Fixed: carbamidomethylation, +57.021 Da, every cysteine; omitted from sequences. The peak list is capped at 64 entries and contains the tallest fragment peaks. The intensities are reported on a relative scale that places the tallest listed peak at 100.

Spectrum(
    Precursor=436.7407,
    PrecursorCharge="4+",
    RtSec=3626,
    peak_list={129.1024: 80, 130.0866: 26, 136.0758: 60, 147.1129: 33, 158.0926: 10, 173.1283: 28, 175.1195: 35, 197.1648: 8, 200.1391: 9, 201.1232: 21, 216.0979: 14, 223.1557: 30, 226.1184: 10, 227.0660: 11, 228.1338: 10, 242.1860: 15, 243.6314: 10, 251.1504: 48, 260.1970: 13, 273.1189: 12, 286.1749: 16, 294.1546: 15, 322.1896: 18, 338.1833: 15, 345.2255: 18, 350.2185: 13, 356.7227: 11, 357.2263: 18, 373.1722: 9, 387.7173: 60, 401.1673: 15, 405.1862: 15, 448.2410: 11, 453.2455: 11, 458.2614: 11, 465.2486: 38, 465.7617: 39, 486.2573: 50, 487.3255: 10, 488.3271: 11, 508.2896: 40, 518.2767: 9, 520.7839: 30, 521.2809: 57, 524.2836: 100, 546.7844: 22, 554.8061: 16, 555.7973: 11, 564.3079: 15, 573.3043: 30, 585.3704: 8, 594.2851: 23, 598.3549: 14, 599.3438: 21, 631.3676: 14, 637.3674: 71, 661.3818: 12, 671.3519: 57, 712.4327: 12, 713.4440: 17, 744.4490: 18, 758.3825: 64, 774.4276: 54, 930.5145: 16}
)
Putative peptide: LKEDISQGVHISVYR 0.99
Elemental formula: C77H126N22O24 | Monoisotopic mass: 1742.9315 Da | Share of listed intensity explained: 55% | Backbone bonds with an ion: 9 of 14 | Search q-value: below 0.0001 | From protein: U4/U6 small nuclear ribonucleoprotein Prp3 (PRPF3, O43395) | Taxon: Homo sapiens | Residues whose order the peaks leave open: L1-K2, E3-D4, S6-Q7, G8-V9, S12-V13
Peak labels:
ion	m/z
immonium Y	136.0758
y(1)-NH3+	158.0926
IS-CO internal	173.1283
y(1)+	175.1195
IS internal	201.1232
SQ internal	216.0979
HI-CO internal	223.1557
b(2)+	242.1860
b(4)++	243.6314
HI internal	251.1504
SQG internal	273.1189
GVH internal	294.1546
y(2)+	338.1833
VHI internal	350.2185
KED internal	373.1722
y(6)++	387.7173
a(4)+	458.2614
y(8)++	465.7617
b(4)+	486.2573
y(9)-H2O++	520.7839
y(9)-NH3++	521.2809
y(4)+	524.2836
y(10)-H2O++	564.3079
y(10)++	573.3043
b(5)+	599.3438
y(5)+	637.3674
y(6)+	774.4276
y(8)+	930.5145

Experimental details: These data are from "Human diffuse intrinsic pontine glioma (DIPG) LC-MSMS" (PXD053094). The sample was taken from Homo sapiens. Sample details: material: anti-Flag immunoprecipitate from whole-cell lysate; extract: Flag affinity pull-down, SDS-PAGE gel bands. Digested with trypsin. MS instrument: Q Exactive HF | fragmentation: HCD.